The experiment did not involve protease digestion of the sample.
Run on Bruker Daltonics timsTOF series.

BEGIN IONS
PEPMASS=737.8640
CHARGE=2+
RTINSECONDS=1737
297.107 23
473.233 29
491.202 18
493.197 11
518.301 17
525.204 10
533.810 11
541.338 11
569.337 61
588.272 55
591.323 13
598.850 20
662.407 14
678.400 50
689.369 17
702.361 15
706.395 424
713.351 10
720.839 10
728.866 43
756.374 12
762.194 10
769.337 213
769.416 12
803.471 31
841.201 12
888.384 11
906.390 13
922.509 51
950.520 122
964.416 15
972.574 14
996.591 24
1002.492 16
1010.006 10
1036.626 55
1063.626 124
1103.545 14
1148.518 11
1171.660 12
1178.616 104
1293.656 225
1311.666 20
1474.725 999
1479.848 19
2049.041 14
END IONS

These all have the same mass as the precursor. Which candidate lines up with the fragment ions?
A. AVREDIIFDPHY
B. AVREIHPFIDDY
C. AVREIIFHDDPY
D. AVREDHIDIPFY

B, sequence AVREIHPFIDDY. Ion matches (b and y): 3 for A, 11 for B, 5 for C and 3 for D.

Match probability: 99%
Peaks accounted for:
* 297.107 = y2
* 473.233 = int PFID
* 525.204 = y4
* 541.338 = a5
* 569.337 = b5
* 588.272 = int PFIDD
* 678.400 = a6
* 689.369 = b6-NH3
* 702.361 = y11++
* 706.395 = b6
* 728.866 = parent-H2O++
* 769.337 = y6
* 888.384 = y7-H2O
* 906.390 = y7
* 922.509 = a8
* 950.520 = b8
* 1148.518 = y9
* 1178.616 = b10
* 1293.656 = b11
* 1474.725 = parent